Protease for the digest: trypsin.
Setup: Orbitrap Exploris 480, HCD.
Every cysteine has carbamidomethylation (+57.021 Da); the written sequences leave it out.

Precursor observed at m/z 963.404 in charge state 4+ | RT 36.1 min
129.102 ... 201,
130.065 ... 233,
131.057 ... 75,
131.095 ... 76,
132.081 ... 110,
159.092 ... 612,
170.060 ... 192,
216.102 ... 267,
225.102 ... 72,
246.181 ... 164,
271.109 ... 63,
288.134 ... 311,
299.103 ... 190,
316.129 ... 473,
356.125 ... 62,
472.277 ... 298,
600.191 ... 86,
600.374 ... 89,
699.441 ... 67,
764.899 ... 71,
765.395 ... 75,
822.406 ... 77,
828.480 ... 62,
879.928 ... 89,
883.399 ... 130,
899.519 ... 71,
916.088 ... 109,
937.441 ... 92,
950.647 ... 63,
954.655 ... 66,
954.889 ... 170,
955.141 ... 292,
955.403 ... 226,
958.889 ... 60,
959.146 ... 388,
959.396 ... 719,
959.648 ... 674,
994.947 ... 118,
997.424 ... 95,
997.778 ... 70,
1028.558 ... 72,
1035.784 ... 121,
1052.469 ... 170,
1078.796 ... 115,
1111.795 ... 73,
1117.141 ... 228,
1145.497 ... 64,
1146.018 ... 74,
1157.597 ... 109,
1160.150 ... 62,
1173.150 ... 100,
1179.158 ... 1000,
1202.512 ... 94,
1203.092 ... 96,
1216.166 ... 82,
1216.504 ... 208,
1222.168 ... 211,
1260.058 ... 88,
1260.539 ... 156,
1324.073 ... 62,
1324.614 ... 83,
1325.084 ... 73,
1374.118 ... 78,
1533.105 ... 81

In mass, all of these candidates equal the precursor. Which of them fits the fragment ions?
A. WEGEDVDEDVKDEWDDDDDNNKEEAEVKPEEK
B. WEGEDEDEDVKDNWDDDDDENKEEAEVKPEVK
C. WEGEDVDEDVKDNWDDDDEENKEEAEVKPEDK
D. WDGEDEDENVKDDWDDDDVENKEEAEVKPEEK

Answer: B (WEGEDEDEDVKDNWDDDDDENKEEAEVKPEVK). Matched b and y ions per candidate: 6 for A, 27 for B, 6 for C and 2 for D.

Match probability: 0.99
Annotation: 246.18 = y(2), 472.28 = y(4), 600.37 = y(5), 699.44 = y(6), 828.48 = y(7), 899.52 = y(8), 1028.56 = y(9), 1157.60 = y(10), 764.90 = y(13)^2+, 822.41 = y(14)^2+, 879.93 = y(15)^2+, 937.44 = y(16)^2+, 994.95 = y(17)^2+, 1052.47 = y(18)^2+, 1145.50 = y(19)^2+, 1202.51 = y(20)^2+, 1260.06 = y(21)^2+, 1324.07 = y(22)^2+, 916.09 = y(23)^3+, 997.42 = y(25)^3+, 1035.78 = y(26)^3+, 1078.80 = y(27)^3+, 1117.14 = y(28)^3+, 1160.15 = y(29)^3+, 1179.16 = y(30)^3+, 1222.17 = y(31)^3+, 316.13 = b(2), 129.10 = y(1)-18, 288.13 = a(2), 958.89 = precursor-18^4+, 959.15 = precursor-17^4+, 159.09 = W immonium, 765.40 = y(13)^2+ isotope, 959.40 = precursor-17^4+ isotope, 959.65 = precursor-17^4+ 2nd isotope